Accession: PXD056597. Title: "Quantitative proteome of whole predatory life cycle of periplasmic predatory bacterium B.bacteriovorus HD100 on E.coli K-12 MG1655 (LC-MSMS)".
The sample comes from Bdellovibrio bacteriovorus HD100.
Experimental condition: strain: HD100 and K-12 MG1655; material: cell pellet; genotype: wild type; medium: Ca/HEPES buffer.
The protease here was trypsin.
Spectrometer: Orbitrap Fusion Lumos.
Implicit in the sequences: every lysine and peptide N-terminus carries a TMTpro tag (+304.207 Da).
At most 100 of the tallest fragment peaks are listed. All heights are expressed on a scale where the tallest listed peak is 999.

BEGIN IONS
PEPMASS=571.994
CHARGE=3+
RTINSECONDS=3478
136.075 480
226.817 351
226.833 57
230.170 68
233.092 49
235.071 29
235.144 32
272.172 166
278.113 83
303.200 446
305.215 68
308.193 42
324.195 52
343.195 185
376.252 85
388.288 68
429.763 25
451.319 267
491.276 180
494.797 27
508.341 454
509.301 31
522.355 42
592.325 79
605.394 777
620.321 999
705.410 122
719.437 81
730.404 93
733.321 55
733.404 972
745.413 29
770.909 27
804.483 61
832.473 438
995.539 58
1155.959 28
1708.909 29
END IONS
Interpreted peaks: 136.075 is Y immonium; 278.113 is int. YN; 303.200 is y3^2; 305.215 is cleaved tag; 376.252 is b1; 451.319 is y1; 491.276 is b2; 508.341 is y2; 592.325 is a3; 605.394 is y3; 620.321 is b3; 705.410 is a4; 719.437 is y4; 733.404 is b4; 804.483 is a5; 832.473 is b5; 995.539 is b6
Suggested sequence: ADEIVYNPGK (confidence 99%)
PTMs: only the fixed ones | Share of listed intensity explained: 79% | Backbone bonds with an ion: 9 of 9 | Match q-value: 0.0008 | Protein match: Uncharacterized protein (Bd0082, Q6MRJ7) | Measured neutral mass: 1712.960 Da | Residues the ladder does not order: none